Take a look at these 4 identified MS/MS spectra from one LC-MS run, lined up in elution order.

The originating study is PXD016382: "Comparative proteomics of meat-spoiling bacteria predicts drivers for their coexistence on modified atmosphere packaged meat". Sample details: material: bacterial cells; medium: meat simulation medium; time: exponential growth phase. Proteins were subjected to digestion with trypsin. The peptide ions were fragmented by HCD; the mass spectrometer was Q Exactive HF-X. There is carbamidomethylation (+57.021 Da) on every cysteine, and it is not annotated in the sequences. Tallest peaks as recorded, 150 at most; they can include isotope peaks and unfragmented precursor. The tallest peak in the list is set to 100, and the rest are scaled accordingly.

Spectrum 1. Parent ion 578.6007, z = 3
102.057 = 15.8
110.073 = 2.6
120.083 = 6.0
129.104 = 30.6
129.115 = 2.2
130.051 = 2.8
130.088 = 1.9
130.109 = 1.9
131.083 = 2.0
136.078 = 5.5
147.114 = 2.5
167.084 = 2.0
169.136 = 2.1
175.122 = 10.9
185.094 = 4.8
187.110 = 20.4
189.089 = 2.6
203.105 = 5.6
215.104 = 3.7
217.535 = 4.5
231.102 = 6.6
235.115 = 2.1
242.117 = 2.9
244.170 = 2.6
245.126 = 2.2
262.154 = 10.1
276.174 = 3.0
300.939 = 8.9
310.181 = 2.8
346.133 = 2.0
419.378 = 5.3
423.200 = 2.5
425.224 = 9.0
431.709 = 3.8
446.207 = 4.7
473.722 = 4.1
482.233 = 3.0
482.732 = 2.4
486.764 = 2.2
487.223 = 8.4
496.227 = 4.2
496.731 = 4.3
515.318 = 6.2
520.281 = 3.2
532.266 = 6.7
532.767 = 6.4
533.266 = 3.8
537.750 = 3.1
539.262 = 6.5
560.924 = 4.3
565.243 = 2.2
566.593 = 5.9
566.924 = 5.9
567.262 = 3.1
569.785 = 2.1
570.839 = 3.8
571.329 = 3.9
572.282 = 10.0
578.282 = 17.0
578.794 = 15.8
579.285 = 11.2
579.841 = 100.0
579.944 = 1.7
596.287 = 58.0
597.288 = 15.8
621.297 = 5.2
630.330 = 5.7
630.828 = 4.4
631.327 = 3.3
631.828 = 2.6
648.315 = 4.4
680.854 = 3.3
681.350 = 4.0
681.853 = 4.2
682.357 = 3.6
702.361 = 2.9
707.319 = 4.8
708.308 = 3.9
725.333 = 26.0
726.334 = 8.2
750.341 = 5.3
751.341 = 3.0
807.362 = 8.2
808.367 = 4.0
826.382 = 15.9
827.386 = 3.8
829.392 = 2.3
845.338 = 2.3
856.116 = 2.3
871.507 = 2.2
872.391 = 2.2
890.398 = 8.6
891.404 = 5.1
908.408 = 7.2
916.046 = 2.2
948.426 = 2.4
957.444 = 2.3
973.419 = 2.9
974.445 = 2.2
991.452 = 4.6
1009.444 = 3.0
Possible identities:
1. KFSEEEGTTEGNYSR - 99%
Modified residues: none
Share of listed intensity explained: 40%
Residues the ladder does not order: K1-F2, S3-E5
Assignments: 175.122 (y1); 262.154 (y2); 425.224 (y3); 539.262 (y4); 596.287 (y5); 725.333 (y6); 826.382 (y7); 276.174 (b2); 621.297 (b5); 750.341 (b6); 807.362 (b7); 908.408 (b8); 245.126 (y2-NH3); 707.319 (y6-H2O); 708.308 (y6-NH3); 890.398 (b8-H2O); 991.452 (b9-H2O); 496.227 (b9-H2O++); 185.094 (internal TT-H2O); 203.105 (internal TT); 231.102 (internal TE); 102.057 (E immonium); 120.083 (F immonium); 129.115 (R immonium); 136.078 (Y immonium); 496.731 (b9-H2O++ M+1); 597.288 (y5 M+1); 726.334 (y6 M+1); 751.341 (b6 M+1); 808.367 (b7 M+1); 827.386 (y7 M+1); 891.404 (b8-H2O M+1)

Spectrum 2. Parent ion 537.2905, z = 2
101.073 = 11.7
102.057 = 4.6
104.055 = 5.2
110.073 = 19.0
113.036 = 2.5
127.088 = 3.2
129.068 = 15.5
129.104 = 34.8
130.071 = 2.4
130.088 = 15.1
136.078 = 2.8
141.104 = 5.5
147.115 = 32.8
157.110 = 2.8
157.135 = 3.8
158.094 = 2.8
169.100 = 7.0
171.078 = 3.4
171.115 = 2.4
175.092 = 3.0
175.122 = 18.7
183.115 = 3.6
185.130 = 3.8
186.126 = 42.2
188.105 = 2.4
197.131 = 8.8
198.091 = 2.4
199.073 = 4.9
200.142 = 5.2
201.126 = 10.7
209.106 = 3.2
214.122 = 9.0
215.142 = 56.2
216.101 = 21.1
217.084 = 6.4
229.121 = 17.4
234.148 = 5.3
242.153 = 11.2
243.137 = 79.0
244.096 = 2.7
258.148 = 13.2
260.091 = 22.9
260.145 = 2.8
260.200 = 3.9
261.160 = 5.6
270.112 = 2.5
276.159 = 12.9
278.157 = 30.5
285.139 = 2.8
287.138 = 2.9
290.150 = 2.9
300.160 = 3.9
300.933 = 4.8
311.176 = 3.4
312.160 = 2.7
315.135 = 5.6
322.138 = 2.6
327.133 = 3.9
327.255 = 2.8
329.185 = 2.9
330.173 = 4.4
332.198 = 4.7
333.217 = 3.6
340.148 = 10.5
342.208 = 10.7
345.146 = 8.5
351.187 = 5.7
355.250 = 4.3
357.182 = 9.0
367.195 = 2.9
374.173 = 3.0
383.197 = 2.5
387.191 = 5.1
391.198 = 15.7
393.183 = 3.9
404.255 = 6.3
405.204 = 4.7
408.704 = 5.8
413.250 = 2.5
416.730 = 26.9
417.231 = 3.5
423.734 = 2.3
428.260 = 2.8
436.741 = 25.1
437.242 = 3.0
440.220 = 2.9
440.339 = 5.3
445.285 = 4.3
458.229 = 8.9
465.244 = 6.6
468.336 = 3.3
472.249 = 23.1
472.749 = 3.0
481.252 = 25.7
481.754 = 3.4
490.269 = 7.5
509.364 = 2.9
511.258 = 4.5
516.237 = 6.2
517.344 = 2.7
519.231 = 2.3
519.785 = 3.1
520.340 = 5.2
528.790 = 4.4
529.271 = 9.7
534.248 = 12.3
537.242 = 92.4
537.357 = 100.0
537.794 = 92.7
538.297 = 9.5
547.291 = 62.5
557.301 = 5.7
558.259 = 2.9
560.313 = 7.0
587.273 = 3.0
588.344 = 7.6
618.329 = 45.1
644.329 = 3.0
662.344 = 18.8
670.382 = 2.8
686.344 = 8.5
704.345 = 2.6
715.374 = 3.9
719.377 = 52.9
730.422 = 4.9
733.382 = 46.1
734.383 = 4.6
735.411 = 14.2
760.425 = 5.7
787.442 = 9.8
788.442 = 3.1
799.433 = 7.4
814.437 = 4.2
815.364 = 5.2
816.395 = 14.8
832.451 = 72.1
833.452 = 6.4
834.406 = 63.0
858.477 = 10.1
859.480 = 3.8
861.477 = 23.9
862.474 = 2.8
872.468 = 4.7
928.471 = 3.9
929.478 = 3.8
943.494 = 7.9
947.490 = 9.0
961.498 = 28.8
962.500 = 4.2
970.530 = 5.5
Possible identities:
1. TNAGGIDLANK - 90%
Modified residues: none
Share of listed intensity explained: 10%
Source protein: DUF4097 domain-containing protein (CKN69_02185, A0A7Z8D0L7)
Residues the ladder does not order: T1-N2, G5-I6
Assignments: 147.115 (y1); 261.160 (y2); 332.198 (y3); 445.285 (y4); 560.313 (y5); 730.422 (y7); 787.442 (y8); 858.477 (y9); 216.101 (b2); 287.138 (b3); 129.104 (y1-H2O); 130.088 (y1-NH3); 428.260 (y4-NH3); 198.091 (b2-H2O); 199.073 (b2-NH3); 270.112 (b3-NH3); 327.133 (b4-NH3); 188.105 (a2); 788.442 (y8 M+1); 859.480 (y9 M+1)
Looks chimeric with: GALDTAGVTDR/2 at m/z 538.28, with 129.068 (b2); 175.122 (y1); 242.153 (b3); 290.150 (y2); 357.182 (b4); 391.198 (y3); 458.229 (b5); 490.269 (y4); 529.271 (b6); 547.291 (y5); 618.329 (y6); 719.377 (y7); 834.406 (y8); 947.490 (y9)

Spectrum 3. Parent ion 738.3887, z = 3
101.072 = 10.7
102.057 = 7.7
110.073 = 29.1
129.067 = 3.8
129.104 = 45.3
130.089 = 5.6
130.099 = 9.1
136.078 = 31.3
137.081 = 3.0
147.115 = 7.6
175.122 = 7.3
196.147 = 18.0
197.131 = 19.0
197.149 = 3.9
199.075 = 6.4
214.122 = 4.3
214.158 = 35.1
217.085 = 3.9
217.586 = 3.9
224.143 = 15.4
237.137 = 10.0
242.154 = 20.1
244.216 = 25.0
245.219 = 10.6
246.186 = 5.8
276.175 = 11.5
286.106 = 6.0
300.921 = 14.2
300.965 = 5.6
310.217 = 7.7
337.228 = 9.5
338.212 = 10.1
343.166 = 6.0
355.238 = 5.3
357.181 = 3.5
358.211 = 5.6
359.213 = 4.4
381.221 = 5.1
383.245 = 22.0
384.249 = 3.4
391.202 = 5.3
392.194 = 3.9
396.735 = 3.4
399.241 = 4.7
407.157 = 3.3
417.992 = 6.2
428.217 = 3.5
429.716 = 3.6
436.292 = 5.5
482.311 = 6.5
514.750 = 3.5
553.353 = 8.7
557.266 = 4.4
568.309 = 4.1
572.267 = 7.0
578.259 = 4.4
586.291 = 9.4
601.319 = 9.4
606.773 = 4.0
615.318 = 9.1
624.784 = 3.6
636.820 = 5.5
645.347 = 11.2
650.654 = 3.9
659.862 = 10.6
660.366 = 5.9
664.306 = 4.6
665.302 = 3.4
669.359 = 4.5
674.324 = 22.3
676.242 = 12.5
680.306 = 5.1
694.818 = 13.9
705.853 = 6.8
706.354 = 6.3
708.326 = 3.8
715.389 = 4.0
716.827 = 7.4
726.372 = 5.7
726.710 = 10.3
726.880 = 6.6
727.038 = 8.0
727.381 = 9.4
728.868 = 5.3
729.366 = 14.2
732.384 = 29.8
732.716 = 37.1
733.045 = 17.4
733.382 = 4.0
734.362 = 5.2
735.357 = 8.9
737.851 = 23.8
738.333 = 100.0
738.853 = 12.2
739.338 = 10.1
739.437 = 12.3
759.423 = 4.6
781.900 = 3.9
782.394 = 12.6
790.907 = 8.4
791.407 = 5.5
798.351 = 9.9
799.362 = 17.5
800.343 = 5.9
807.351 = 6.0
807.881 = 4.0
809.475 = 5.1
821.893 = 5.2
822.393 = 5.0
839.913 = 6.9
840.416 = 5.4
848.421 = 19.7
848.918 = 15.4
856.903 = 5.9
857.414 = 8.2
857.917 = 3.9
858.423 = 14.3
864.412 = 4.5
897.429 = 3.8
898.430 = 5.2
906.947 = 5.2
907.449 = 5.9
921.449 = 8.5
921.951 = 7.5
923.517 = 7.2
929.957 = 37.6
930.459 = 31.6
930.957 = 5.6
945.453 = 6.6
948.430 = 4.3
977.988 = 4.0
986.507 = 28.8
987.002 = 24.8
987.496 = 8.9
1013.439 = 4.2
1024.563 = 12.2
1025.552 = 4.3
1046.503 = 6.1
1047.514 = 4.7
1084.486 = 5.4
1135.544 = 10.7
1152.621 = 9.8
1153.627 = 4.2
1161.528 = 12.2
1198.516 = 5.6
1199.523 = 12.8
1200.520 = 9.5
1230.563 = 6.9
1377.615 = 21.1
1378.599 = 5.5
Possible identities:
1. QLIYDQYHQTNQQAVHVK - 99%
Modified residues: none
Share of listed intensity explained: 48%
Source protein: DnaD domain protein (MX635_07460, A0AAW8RA45)
Residues the ladder does not order: Q1-L2
Assignments: 147.115 (y1); 246.186 (y2); 383.245 (y3); 482.311 (y4); 553.353 (y5); 809.475 (y7); 923.517 (y8); 1024.563 (y9); 1152.621 (y10); 645.347 (y11++); 726.880 (y12++); 790.907 (y13++); 848.421 (y14++); 929.957 (y15++); 986.507 (y16++); 242.154 (b2); 355.238 (b3); 129.104 (y1-H2O); 130.089 (y1-NH3); 568.309 (y10-NH3++); 781.900 (y13-H2O++); 782.394 (y13-NH3++); 839.913 (y14-NH3++); 921.449 (y15-NH3++); 977.988 (y16-NH3++); 224.143 (b2-H2O); 337.228 (b3-H2O); 338.212 (b3-NH3); 615.318 (b5-H2O); 586.291 (b9-H2O++); 636.820 (b10-H2O++); 821.893 (b13-H2O++); 857.414 (b14-H2O++); 906.947 (b15-H2O++); 101.072 (a1); 214.158 (a2); 732.384 (precursor-H2O+++); 237.137 (internal VH); 110.073 (H immonium); 136.078 (Y immonium); 137.081 (Y immonium M+1); 384.249 (y3 M+1); 727.381 (y12++ M+1); 732.716 (precursor-H2O+++ M+1); 733.045 (precursor-H2O+++ M+2); 733.382 (precursor-H2O+++ M+3); 791.407 (y13++ M+1); 822.393 (b13-H2O++ M+1); 840.416 (y14-NH3++ M+1); 848.918 (y14++ M+1); 857.917 (b14-H2O++ M+1); 907.449 (b15-H2O++ M+1); 921.951 (y15-NH3++ M+1); 930.459 (y15++ M+1); 930.957 (y15++ M+2); 987.002 (y16++ M+1); 987.496 (y16++ M+2); 1153.627 (y10 M+1)

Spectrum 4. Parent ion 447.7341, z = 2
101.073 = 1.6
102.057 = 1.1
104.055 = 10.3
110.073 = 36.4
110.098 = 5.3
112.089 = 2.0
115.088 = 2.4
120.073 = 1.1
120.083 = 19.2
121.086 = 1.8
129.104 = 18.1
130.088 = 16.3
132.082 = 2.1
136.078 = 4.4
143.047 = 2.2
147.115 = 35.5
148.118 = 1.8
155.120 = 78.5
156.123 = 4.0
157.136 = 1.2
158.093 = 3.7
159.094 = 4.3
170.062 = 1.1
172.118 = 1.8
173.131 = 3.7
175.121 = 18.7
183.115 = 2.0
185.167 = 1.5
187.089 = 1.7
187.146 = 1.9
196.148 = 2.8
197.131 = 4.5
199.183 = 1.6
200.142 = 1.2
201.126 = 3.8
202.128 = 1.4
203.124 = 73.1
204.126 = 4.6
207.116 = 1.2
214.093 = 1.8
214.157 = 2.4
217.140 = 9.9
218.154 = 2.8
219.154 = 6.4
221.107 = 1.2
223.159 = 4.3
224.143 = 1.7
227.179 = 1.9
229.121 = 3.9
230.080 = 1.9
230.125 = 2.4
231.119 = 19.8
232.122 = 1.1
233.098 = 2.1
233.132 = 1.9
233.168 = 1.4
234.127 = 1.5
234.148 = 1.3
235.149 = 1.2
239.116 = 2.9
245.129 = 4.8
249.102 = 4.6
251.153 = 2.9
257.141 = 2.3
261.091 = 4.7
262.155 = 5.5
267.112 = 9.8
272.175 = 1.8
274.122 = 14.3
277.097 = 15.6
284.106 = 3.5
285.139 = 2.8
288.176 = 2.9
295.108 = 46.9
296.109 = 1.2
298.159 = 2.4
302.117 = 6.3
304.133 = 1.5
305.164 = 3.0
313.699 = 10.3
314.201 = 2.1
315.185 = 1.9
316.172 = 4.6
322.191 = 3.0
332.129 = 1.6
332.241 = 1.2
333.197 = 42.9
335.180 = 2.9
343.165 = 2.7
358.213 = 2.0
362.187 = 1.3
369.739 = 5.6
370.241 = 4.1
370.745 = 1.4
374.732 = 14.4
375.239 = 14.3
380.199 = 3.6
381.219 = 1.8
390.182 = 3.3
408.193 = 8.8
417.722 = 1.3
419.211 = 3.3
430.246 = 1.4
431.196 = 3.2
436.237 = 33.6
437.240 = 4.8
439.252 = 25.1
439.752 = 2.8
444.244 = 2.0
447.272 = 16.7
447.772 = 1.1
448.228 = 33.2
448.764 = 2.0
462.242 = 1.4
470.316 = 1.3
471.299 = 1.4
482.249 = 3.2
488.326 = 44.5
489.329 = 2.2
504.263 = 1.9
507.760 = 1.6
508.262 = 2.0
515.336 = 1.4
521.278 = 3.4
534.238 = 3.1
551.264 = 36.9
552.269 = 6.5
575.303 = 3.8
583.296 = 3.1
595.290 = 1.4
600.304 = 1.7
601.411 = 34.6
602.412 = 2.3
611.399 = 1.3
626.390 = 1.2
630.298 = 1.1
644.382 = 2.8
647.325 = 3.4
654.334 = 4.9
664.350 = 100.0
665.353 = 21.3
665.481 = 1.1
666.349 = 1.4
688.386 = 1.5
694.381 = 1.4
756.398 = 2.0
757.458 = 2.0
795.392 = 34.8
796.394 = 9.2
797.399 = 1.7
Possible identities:
1. VMIDNFR - 99%
Modified residues: none
Share of listed intensity explained: 35%
Source protein: Glucose-6-phosphate 1-dehydrogenase (zwf, A0AAW8R9P3)
Residues the ladder does not order: none
Assignments: 175.121 (y1); 322.191 (y2); 436.237 (y3); 551.264 (y4); 664.350 (y5); 795.392 (y6); 231.119 (b2); 158.093 (y1-NH3); 305.164 (y2-NH3); 419.211 (y3-NH3); 534.238 (y4-NH3); 647.325 (y5-NH3); 203.124 (a2); 343.165 (internal IDN); 104.055 (M immonium); 112.089 (R-NH3 immonium); 120.083 (F immonium); 121.086 (F immonium M+1); 204.126 (a2 M+1); 232.122 (b2 M+1); 437.240 (y3 M+1); 552.269 (y4 M+1); 665.353 (y5 M+1); 796.394 (y6 M+1); 797.399 (y6 M+2)